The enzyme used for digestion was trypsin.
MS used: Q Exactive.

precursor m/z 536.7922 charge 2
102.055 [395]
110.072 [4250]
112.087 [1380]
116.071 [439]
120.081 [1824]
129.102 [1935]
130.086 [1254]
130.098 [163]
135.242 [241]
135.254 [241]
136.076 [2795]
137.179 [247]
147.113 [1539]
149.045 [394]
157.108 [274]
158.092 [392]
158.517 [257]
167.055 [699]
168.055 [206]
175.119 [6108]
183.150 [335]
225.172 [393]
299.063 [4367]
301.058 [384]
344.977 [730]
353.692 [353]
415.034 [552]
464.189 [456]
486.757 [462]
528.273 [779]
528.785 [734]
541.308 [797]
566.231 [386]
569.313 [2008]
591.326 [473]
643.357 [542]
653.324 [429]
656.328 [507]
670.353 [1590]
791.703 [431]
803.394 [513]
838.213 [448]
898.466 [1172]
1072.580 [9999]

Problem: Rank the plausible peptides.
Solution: RLAAEELDR
Confidence: probable

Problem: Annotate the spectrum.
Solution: 175.119 (y1), 803.394 (y7), 541.308 (b5), 670.353 (b6), 898.466 (b8), 157.108 (y1-H2O), 158.092 (y1-NH3), 653.324 (b6-NH3), 528.273 (precursor-NH3 2+), 1072.580 (precursor), 102.055 (Imm-E), 112.087 (Imm-R-NH3)

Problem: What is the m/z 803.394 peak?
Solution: The peak at m/z 803.394 comes from y7, that is, the last 7 residues (AAEELDR), charge 1+.

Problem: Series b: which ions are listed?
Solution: b5, b6 and b8.

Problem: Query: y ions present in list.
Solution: y1 and y7.